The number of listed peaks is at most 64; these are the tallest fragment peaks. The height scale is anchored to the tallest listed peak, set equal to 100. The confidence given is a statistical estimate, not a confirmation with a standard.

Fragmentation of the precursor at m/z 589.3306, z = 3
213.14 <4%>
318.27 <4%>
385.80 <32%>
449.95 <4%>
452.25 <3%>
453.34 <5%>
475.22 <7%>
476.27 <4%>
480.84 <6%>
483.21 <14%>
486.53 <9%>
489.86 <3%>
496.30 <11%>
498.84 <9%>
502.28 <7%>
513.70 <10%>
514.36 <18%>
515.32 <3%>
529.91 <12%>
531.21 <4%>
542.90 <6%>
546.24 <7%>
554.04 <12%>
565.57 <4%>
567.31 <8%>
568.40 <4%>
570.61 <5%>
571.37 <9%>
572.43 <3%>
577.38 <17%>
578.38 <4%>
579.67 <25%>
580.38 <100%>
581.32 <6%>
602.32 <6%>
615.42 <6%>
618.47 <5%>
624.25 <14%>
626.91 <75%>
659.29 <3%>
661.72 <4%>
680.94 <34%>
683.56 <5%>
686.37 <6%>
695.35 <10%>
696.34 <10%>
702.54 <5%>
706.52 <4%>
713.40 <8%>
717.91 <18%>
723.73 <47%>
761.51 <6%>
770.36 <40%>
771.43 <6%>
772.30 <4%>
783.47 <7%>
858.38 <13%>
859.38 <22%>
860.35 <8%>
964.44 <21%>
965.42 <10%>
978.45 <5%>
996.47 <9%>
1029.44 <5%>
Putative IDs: {"VTSILPGSLQPAAVQER": "very high"}
Calculated mass: 1764.9734 Da; Residues the ladder does not order: V1-T2, S3-I4, P6-L9, P11-A12, V14-R17
Interpreted peaks: 385.80 (y7++); 449.95 (y8++); 496.30 (b5-H2O+); 498.84 (b10++); 514.36 (b5+); 515.32 (b5+ M+1); 531.21 (y4+); 602.32 (y5+); 626.91 (y12++); 683.56 (y13++); 770.36 (y7+); 771.43 (y7+ M+1); 783.47 (y15++); 996.47 (b10+)

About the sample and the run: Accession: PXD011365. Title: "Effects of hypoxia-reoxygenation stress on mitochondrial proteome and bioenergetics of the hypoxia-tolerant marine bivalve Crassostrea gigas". Organism of origin: Magallana gigas. Sample details: material: gill mitochondria; extract: phosphoprotein-enriched mitochondrial proteins. Protease used: trypsin. Low-resolution MS/MS; allow 0.5 m/z on fragment masses.